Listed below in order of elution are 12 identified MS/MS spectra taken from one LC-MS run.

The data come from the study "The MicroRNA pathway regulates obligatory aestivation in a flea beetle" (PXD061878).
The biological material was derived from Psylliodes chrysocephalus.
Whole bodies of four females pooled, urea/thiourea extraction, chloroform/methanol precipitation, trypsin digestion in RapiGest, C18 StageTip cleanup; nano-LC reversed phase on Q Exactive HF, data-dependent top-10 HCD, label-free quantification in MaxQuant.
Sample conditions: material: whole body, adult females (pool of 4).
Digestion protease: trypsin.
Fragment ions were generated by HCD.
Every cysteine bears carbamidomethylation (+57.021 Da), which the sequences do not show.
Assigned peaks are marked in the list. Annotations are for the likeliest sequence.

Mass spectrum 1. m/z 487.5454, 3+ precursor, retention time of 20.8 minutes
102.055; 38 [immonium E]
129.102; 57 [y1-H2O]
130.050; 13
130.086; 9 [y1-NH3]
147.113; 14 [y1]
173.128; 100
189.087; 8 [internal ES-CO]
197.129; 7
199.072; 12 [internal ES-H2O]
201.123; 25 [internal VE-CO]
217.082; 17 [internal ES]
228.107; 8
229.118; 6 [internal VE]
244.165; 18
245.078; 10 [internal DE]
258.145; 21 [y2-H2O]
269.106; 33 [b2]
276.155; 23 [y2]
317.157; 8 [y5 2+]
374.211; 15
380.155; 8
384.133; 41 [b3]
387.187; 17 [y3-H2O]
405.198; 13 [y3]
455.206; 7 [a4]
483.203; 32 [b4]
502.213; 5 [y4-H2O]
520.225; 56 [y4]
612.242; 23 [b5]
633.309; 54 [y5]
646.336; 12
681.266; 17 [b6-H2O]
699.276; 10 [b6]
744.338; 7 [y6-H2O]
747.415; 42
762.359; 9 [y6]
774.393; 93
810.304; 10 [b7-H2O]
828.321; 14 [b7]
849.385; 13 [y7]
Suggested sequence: MHDVESELDEEK - almost certain, 99%
Monoisotopic mass: 1459.6137 Da | Backbone bonds with an ion: 10 of 11 | Order not fixed by the main ion series: M1-H2

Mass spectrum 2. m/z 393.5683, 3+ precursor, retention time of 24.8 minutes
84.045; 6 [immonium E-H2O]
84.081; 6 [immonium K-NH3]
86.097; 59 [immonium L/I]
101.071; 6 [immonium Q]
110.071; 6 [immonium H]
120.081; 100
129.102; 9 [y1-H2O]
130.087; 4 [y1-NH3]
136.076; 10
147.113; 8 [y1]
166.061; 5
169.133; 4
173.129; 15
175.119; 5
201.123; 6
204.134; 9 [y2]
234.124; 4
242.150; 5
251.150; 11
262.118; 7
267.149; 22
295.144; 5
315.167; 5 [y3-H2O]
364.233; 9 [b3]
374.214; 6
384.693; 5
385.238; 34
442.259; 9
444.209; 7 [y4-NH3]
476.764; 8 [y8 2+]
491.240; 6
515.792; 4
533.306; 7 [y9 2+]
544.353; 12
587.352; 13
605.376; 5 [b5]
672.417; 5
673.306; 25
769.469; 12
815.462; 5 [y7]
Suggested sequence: IIHIQIQEGK - almost certain, 99%
Monoisotopic mass: 1177.6819 Da | Backbone bonds with an ion: 6 of 9 | Order not fixed by the main ion series: I4-Q5, I6-E8

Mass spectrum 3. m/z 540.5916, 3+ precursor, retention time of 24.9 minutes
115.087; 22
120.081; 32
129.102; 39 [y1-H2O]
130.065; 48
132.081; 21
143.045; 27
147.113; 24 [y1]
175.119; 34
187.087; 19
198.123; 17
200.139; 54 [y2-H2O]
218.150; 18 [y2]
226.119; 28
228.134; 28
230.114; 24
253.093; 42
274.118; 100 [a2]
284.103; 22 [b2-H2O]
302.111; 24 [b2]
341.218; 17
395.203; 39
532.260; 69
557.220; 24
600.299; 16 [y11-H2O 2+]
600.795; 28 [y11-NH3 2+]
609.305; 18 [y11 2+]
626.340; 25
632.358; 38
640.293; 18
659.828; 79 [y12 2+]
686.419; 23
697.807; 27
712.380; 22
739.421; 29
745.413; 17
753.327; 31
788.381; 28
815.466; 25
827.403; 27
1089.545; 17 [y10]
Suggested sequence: DWTQEDEKEVAAAK - highly likely, 90%
Monoisotopic mass: 1618.7475 Da | Backbone bonds with an ion: 5 of 13 | Order not fixed by the main ion series: D1-W2, E5-A12

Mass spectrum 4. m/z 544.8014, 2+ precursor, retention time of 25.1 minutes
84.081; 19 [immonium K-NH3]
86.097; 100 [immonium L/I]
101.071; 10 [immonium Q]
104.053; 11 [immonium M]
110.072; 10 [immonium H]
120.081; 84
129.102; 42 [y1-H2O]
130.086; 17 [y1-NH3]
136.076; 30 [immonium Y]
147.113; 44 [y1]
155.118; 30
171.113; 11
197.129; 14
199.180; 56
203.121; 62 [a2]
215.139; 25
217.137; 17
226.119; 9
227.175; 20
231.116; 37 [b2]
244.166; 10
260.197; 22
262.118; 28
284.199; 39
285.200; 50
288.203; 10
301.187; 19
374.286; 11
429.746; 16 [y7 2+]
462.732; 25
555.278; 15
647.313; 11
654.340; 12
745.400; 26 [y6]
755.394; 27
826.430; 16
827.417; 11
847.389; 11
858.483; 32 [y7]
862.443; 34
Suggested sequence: VMLGYQLHK - highly likely, 90%
Monoisotopic mass: 1087.5848 Da | Backbone bonds with an ion: 3 of 8 | Order not fixed by the main ion series: V1-M2, G4-H8

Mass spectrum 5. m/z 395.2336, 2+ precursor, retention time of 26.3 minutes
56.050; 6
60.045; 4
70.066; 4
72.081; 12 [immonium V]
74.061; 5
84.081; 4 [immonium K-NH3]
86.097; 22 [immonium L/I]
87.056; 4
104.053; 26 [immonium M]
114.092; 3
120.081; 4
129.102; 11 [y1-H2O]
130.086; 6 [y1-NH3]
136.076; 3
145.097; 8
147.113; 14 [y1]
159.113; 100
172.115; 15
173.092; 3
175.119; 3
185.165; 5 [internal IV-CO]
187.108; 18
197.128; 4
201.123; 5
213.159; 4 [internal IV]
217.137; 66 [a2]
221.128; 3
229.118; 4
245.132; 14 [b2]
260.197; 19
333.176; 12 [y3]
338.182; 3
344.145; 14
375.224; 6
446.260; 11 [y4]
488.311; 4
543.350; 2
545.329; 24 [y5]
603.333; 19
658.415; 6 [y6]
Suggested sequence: MIVLGEK - highly likely, 90%
Monoisotopic mass: 788.4466 Da | Backbone bonds with an ion: 5 of 6 | Order not fixed by the main ion series: G5-E6

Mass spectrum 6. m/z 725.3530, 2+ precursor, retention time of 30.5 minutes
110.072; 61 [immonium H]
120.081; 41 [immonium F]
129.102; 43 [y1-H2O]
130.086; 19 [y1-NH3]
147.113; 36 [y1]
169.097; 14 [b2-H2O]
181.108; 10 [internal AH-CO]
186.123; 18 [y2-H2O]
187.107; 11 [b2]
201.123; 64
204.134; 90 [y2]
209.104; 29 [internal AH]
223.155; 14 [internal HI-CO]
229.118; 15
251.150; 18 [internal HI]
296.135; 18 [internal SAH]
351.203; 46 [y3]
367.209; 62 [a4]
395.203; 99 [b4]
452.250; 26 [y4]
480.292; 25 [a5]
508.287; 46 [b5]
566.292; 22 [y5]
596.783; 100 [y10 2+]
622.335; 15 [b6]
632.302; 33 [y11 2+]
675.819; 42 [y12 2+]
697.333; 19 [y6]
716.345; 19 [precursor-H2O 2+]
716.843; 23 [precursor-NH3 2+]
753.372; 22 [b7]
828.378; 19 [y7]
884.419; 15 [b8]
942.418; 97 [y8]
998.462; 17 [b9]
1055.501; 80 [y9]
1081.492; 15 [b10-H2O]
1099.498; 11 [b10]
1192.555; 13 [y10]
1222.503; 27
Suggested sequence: VSAHINMMNTFGK - almost certain, 99%
Monoisotopic mass: 1448.6904 Da | Backbone bonds with an ion: 12 of 12 | Order not fixed by the main ion series: none

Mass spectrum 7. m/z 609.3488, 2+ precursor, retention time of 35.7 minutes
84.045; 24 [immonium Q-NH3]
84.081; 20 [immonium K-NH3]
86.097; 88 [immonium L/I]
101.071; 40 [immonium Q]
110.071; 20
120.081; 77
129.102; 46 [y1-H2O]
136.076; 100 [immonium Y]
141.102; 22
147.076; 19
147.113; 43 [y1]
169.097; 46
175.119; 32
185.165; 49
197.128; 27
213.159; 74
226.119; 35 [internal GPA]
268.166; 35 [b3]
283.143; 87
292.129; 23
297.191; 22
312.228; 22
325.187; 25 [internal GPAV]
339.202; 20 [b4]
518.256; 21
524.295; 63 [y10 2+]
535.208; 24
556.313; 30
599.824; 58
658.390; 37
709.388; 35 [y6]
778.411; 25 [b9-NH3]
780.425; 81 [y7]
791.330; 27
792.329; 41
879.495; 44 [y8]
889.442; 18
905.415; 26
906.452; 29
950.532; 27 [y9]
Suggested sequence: IGPAVAAQSYLK - almost certain, 99%
Monoisotopic mass: 1216.6816 Da | Backbone bonds with an ion: 6 of 11 | Order not fixed by the main ion series: I1-G2, A7-L11

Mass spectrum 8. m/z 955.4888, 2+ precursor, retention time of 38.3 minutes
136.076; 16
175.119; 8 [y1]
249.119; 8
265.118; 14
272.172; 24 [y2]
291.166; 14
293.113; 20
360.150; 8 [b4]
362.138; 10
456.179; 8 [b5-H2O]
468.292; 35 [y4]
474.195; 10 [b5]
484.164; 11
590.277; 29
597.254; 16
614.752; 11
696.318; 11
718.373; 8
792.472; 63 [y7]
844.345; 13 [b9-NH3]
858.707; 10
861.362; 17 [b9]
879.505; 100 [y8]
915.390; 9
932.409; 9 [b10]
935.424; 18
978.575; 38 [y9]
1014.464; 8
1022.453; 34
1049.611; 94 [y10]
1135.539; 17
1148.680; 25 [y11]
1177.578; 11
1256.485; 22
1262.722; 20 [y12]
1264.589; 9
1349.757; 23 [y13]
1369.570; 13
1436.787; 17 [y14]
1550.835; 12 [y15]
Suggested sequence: SSGQNSSNVAVSPNLPVPR - almost certain, 99%
Monoisotopic mass: 1908.9654 Da | Backbone bonds with an ion: 12 of 18 | Order not fixed by the main ion series: S1-Q4, P13-L15, P16-V17

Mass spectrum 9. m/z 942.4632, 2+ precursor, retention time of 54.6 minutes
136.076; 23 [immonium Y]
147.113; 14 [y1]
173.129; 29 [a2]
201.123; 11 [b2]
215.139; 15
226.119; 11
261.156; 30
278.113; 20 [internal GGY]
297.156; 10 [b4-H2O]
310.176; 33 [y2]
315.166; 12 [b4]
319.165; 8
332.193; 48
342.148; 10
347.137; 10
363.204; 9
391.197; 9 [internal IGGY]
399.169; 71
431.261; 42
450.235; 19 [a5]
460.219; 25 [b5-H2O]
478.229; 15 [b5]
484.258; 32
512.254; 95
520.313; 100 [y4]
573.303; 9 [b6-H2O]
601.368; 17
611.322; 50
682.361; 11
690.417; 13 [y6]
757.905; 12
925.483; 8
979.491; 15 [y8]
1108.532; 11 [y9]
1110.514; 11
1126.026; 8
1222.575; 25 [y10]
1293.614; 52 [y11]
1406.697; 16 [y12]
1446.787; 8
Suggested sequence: SIGGYIANECEGLPIYK - almost certain, 99%
Monoisotopic mass: 1882.9135 Da | Backbone bonds with an ion: 11 of 16 | Order not fixed by the main ion series: S1-I2, C10-E11, G12-L13, P14-I15

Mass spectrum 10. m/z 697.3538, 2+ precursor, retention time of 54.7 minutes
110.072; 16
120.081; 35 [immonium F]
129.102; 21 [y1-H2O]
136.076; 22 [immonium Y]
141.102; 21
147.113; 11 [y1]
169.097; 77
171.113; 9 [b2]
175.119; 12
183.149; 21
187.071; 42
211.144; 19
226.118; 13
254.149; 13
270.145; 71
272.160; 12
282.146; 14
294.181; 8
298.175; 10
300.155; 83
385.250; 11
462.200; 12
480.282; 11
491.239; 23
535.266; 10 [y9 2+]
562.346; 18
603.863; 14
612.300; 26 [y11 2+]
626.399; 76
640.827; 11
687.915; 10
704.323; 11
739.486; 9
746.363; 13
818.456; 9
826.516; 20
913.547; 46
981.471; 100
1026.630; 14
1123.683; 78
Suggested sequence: LGPGPDYSELFAK - highly likely, 90%
Monoisotopic mass: 1392.6925 Da | Backbone bonds with an ion: 3 of 12 | Order not fixed by the main ion series: L1-G2, P3-G4, P5-A12

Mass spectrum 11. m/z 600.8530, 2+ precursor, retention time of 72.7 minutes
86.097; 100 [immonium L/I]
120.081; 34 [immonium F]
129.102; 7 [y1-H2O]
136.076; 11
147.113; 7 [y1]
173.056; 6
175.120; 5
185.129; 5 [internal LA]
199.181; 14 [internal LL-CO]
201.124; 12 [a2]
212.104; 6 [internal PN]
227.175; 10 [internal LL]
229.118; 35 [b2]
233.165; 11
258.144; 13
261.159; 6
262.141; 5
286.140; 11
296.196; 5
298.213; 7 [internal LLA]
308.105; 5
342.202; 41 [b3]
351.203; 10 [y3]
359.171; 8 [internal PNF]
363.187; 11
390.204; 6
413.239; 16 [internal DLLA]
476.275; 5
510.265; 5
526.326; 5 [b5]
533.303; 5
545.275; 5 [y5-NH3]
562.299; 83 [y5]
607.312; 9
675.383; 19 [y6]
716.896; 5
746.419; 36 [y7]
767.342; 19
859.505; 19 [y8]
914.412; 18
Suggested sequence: LDLLAIPNFGK - almost certain, 99%
Monoisotopic mass: 1199.6914 Da | Backbone bonds with an ion: 7 of 10 | Order not fixed by the main ion series: L1-D2, P7-N8, F9-G10

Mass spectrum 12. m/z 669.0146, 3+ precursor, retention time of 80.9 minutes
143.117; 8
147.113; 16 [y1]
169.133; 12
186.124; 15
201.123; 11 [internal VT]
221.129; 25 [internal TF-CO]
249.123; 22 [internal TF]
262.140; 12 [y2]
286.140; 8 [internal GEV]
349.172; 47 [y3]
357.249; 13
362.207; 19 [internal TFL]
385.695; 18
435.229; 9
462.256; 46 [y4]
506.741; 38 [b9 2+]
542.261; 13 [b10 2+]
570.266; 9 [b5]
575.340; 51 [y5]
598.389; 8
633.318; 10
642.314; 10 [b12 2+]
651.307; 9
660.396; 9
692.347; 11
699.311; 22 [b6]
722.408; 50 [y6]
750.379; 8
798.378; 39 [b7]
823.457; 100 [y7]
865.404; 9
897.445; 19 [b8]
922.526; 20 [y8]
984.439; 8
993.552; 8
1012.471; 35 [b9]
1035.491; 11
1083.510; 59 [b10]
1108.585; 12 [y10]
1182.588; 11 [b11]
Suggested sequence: FGEVHEVVDAVTFLLSDK - almost certain, 99%
Monoisotopic mass: 2004.0204 Da | Backbone bonds with an ion: 13 of 17 | Order not fixed by the main ion series: F1-H5